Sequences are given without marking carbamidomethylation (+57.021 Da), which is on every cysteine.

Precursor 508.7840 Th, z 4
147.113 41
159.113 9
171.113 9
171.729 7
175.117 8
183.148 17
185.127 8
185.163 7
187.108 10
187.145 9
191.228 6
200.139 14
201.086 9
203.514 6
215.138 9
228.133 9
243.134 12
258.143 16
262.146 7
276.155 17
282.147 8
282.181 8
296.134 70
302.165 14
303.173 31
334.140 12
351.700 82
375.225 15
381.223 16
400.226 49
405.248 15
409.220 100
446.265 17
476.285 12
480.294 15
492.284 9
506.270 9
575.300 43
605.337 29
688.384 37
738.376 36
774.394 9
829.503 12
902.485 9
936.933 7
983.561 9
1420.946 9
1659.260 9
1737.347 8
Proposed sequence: TGHLVPPPLAFDVLEAVEK
Conf.: 98%
Modified residues: none; Theoretical neutral mass: 2031.1041 Da; Precursor mass error: +1.4 ppm; Share of listed intensity explained: 74%; Backbone bonds with an ion: 13 of 18; Measured neutral mass: 2031.107 Da; Order not shown by the fragments: T1-H3, V5-P6, L9-A10, D12-V13
Annotated peaks: y1 at 147.113, internal AV at 171.113, internal LA at 185.127, internal EA at 201.086, internal LE-CO at 215.138, internal LE at 243.134, y2-H2O at 258.143, y2 at 276.155, internal PLA at 282.181, b3 at 296.134, b6²⁺ at 303.173, internal AFD at 334.140, b7²⁺ at 351.700, y3 at 375.225, a4 at 381.223, b8²⁺ at 400.226, internal PPPL at 405.248, b4 at 409.220, y4 at 446.265, internal PPPLA at 476.285, b10²⁺ at 492.284, y5 at 575.300, b6 at 605.337, y6 at 688.384, y8 at 902.485, b10 at 983.561

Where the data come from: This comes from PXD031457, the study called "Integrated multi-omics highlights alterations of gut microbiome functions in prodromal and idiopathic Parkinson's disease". Sample conditions: organism: human gut metagenome; material: feces. The sample was digested using trypsin. Acquisition instrument: Q Exactive HF.